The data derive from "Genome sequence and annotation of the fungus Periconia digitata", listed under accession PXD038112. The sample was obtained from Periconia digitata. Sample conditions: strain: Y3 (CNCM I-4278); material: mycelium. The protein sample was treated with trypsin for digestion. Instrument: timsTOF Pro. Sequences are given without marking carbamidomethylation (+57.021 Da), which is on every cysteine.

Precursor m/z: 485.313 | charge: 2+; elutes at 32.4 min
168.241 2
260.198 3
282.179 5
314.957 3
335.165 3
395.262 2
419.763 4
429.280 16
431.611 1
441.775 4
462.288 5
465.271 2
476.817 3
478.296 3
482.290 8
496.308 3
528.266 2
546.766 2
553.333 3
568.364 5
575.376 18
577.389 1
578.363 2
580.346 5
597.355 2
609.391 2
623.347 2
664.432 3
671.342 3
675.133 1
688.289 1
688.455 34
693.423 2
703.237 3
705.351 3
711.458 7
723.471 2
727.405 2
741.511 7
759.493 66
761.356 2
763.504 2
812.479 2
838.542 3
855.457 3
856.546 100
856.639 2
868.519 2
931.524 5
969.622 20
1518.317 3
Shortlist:
1. LPALLTTLK, probability 0.99
Calculated monoisotopic mass: 968.6270 Da; Share of listed intensity explained: 68%; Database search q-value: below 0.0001; From protein: V-type proton ATPase subunit H (PDIGIT_LOCUS836, A0A9W4U521); Species: Periconia digitata; Precursor neutral mass: 968.611 Da; Order not shown by the fragments: L8-K9
Ion assignments:
168.241 2 n/a
260.198 3 y2
282.179 5 b3
314.957 3 n/a
335.165 3 n/a
395.262 2 b4
419.763 4 n/a
429.280 16 n/a
431.611 1 n/a
441.775 4 n/a
462.288 5 y4
465.271 2 n/a
476.817 3 n/a
478.296 3 n/a
482.290 8 n/a
496.308 3 int(PALLT)
528.266 2 n/a
546.766 2 n/a
553.333 3 n/a
568.364 5 n/a
575.376 18 y5
577.389 1 n/a
578.363 2 n/a
580.346 5 n/a
597.355 2 int(PALLTT)
609.391 2 b6
623.347 2 n/a
664.432 3 n/a
671.342 3 n/a
675.133 1 n/a
688.289 1 n/a
688.455 34 y6
693.423 2 n/a
703.237 3 n/a
705.351 3 n/a
711.458 7 n/a
723.471 2 n/a
727.405 2 n/a
741.511 7 n/a
759.493 66 y7
761.356 2 n/a
763.504 2 n/a
812.479 2 n/a
838.542 3 y8-18
855.457 3 n/a
856.546 100 y8
856.639 2 n/a
868.519 2 n/a
931.524 5 n/a
969.622 20 precursor
1518.317 3 n/a